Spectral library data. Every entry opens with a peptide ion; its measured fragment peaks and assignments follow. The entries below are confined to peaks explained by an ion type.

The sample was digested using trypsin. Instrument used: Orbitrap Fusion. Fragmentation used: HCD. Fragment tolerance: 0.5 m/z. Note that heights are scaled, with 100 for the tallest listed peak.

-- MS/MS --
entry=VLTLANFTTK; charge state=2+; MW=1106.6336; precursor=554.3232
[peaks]
129.1 : 8 = y1-H2O
147.1 : 7 = y1
185.1 : 97 = a2
213.1 : 34 = b2
314.1 : 6 = b3
409.2 : 8 = b4-H2O
495.8 : 6 = y9-H2O²⁺
545.4 : 8 = prec-H2O²⁺
776.4 : 7 = y7-H2O
794.4 : 24 = y7
795.4 : 7 = y7 M+1
895.4 : 100 = y8
896.4 : 39 = y8 M+1
1008.5 : 6 = y9
Reliability: very high, 99%

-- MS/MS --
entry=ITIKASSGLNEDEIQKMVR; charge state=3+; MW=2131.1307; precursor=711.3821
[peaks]
175.1 : 46 = y1
187.2 : 70 = a2
215.1 : 45 = b2
310.2 : 25 = b3-H2O
405.3 : 24 = y3
527.3 : 26 = b5
533.3 : 30 = y4
602.4 : 32 = y16³⁺
661.4 : 43 = y5
705.3 : 57 = prec-H2O³⁺
760.0 : 34 = y13²⁺
803.4 : 50 = y14²⁺
839.1 : 100 = y15²⁺
902.8 : 48 = y16²⁺
903.4 : 49 = y7
959.6 : 33 = y17²⁺
1018.5 : 31 = y8
Reliability: very high, 99%

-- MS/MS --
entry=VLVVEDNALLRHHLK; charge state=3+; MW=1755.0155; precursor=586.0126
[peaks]
129.1 : 8 = y1-H2O
185.2 : 62 = a2
199.2 : 6 = y3²⁺
213.2 : 46 = b2
260.2 : 5 = y2
312.2 : 9 = b3
397.3 : 6 = y3
534.3 : 4 = y4
551.5 : 14 = y9²⁺
609.0 : 11 = y10²⁺
664.5 : 7 = y11-H2O²⁺
673.3 : 22 = y11²⁺ or y5-NH3
714.0 : 6 = y12-H2O²⁺
722.8 : 40 = y12²⁺
763.6 : 10 = y13-H2O²⁺
772.6 : 100 = y13²⁺
829.1 : 19 = y14²⁺
916.5 : 3 = y7
Reliability: very high, 99%